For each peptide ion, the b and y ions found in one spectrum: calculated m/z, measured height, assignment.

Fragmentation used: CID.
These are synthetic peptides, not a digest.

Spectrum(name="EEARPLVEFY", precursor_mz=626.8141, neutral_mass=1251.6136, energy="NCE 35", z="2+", mz=np.array([182.081,259.092,292.145,329.150,330.130,398.222,458.192,462.743,486.231,497.771,536.277,557.261,562.293,583.283,670.345,696.367,767.397,795.436,923.499,924.479,994.536,1071.547,1123.578]), intensity=np.array([67,20,1,325,38,7,180,60,104,9,999,77,4,5,1,55,129,390,23,366,33,142,1]), assignment=["y1","b2","b5^2","y2","b3","b7^2","y3","b8^2","b4","y8^2","b9^2","y4","y9^2","b5","y5","b6","y6","b7","y7","b8","y8","b9","y9"])

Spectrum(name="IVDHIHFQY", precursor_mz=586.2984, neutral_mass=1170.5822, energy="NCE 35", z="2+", mz=np.array([182.081,213.160,233.126,310.140,328.187,358.198,431.732,457.208,465.246,480.222,495.761,529.756,594.267,707.351,715.389,844.410,862.457,959.437,990.516,1058.505]), intensity=np.array([9,44,1,44,25,14,47,86,42,117,999,79,33,43,180,52,190,141,27,9]), assignment=["y1","b2","b4^2","y2","b3","b6^2","b7^2","y3","b4","y7^2","b8^2","y8^2","y4","y5","b6","y6","b7","y7","b8","y8"])

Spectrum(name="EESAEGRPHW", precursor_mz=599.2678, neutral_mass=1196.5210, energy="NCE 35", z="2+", mz=np.array([205.097,259.092,326.669,342.156,346.124,380.167,391.191,417.162,426.709,439.209,470.225,497.223,534.747,546.204,595.310,603.226,652.331,759.327,781.374,852.411,856.380,939.443,993.438,1068.486]), intensity=np.array([299,104,41,93,37,2,98,50,110,409,736,999,320,112,2,3,881,482,466,212,31,458,211,26]), assignment=["y1","b2","y5^2","y2","b3","b7^2","y6^2","b4","y7^2","y3","y8^2","b9^2","y9^2","b5","y4","b6","y5","b7","y6","y7","b8","y8","b9","y9"])

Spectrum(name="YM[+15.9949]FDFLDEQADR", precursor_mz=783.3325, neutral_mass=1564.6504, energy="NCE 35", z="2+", mz=np.array([290.146,311.106,361.183,367.159,423.701,458.174,489.242,497.235,573.201,618.284,628.283,701.801,720.270,733.311,833.354,846.395,948.381,993.464,1077.423,1108.491,1205.482,1255.559,1276.519,1391.546,1402.594]), intensity=np.array([46,298,96,1,2,95,161,6,212,290,32,131,166,691,205,557,141,428,61,371,53,999,41,50,8]), assignment=["y2","b2","y3","y6^2","y7^2","b3","y4","y8^2","b4","y5","y10^2","y11^2","b5","y6","b6","y7","b7","y8","b8","y9","b9","y10","b10","b11","y11"])

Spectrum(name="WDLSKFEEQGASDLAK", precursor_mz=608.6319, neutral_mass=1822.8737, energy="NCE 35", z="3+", mz=np.array([218.150,223.634,267.150,302.114,331.179,331.234,389.200,395.209,415.198,446.261,453.721,502.230,518.243,524.251,533.293,582.272,604.330,630.325,646.301,661.352,689.817,705.349,747.331,761.891,777.393,789.410,803.873,819.404,839.391,906.436,918.453,1035.478,1047.495,1163.537,1194.564,1291.595,1322.659]), intensity=np.array([11,7,12,245,73,73,11,111,109,72,17,35,71,14,317,210,31,18,69,964,26,685,33,999,17,111,67,529,43,36,126,56,25,2,12,2,2]), assignment=["y2","y4^2","y5^2","b2","y7^2","y3","b6^2","y8^2","b3","y4","b7^2","b4","b8^2","y10^2","y5","b9^2","y6","b5","b11^2","y7","b12^2","y13^2","b13^2","y14^2","b6","y8","b14^2","y15^2","b15^2","b7","y9","b8","y10","b9","y11","b11","y12"])

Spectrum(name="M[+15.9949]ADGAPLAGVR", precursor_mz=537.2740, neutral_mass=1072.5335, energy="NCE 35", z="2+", mz=np.array([175.119,219.080,258.169,274.187,306.695,331.209,334.107,342.214,391.128,402.246,428.238,462.165,515.330,559.218,612.383,672.302,683.420,740.441,743.339,800.361,855.468,899.429,926.505]), intensity=np.array([20,128,1,14,19,84,113,1,62,74,4,408,14,1,999,23,72,306,55,10,307,45,33]), assignment=["y1","b2","y5^2","y2","y6^2","y3","b3","y7^2","b4","y4","y9^2","b5","y5","b6","y6","b7","y7","y8","b8","b9","y9","b10","y10"])

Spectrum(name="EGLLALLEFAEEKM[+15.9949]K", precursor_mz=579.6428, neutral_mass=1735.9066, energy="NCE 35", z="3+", mz=np.array([187.071,211.625,276.147,294.148,300.155,340.668,376.186,413.239,422.243,449.721,484.277,514.242,551.286,570.784,627.326,662.844,680.328,710.445,719.387,751.365,775.929,898.434,1027.476,1186.635,1315.678]), intensity=np.array([1,1,1,1,3,9,2,2,3,13,1,62,6,256,875,999,1,2,181,1,29,1,1,1,1]), assignment=["b2","y3^2","y4^2","y2","b3","y5^2","y6^2","b4","y3","y7^2","b5","y8^2","y4","y9^2","y10^2","y11^2","y5","b7","y12^2","y6","y13^2","y7","y8","b11","b12"])

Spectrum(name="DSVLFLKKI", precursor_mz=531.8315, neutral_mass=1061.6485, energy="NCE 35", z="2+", mz=np.array([203.066,251.192,260.197,302.135,324.726,381.268,388.292,402.237,415.219,430.802,466.284,474.318,501.376,562.287,648.444,675.371,761.528,803.466,860.597,931.561,947.629]), intensity=np.array([110,22,310,329,21,118,220,85,201,479,495,994,402,207,999,345,852,183,107,371,9]), assignment=["b2","y4^2","y2","b3","y5^2","y6^2","y3","b7^2","b4","y7^2","b8^2","y8^2","y4","b5","y5","b6","y6","b7","y7","b8","y8"])

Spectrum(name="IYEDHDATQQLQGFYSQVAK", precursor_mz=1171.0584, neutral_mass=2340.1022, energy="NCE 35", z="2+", mz=np.array([406.197,445.277,521.224,532.309,657.802,658.283,695.372,698.865,721.831,749.388,773.310,784.907,823.876,842.420,842.441,844.347,899.462,945.395,948.924,1012.953,1027.521,1073.453,1098.006,1140.605,1201.512,1268.663,1314.596,1396.722,1442.655,1497.770,1499.676,1568.807,1646.745,1683.834,1809.808,1820.893,1896.840,1935.920]), intensity=np.array([3,45,19,236,14,159,368,9,12,13,491,12,19,163,163,370,999,281,27,43,471,378,37,638,534,424,636,353,812,543,171,660,448,406,285,39,74,26]), assignment=["b3","y4","b4","y5","b11^2","b5","y6","y12^2","b12^2","y13^2","b6","y14^2","b14^2","y15^2","y7","b7","y8","b8","b16^2","b17^2","y9","b9","b19^2","y10","b10","y11","b11","y12","b12","y13","b13","y14","b14","y15","b15","y16","b16","y17"])

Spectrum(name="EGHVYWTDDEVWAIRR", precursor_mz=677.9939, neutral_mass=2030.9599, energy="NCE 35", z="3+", mz=np.array([212.103,258.174,324.130,331.220,351.214,386.674,400.748,423.199,437.198,444.304,465.269,494.712,515.341,522.783,552.225,580.296,586.262,630.820,666.281,723.860,759.320,772.341,800.489,805.392,851.381,854.926,923.455,929.431,929.532,951.966,988.416,1044.558,1103.443,1159.585,1232.485,1331.554,1517.633]), intensity=np.array([5,10,56,8,12,5,36,46,3,7,114,8,17,121,12,31,58,134,215,266,16,31,17,999,8,423,18,46,46,15,14,8,10,4,2,3,1]), assignment=["b4^2","y4^2","b3","y2","y5^2","b6^2","y6^2","b4","b7^2","y3","y7^2","b8^2","y4","y8^2","b9^2","y9^2","b5","y10^2","b11^2","y11^2","b12^2","b6","y6","y12^2","b14^2","y13^2","y14^2","b15^2","y7","y15^2","b8","y8","b9","y9","b10","b11","b12"])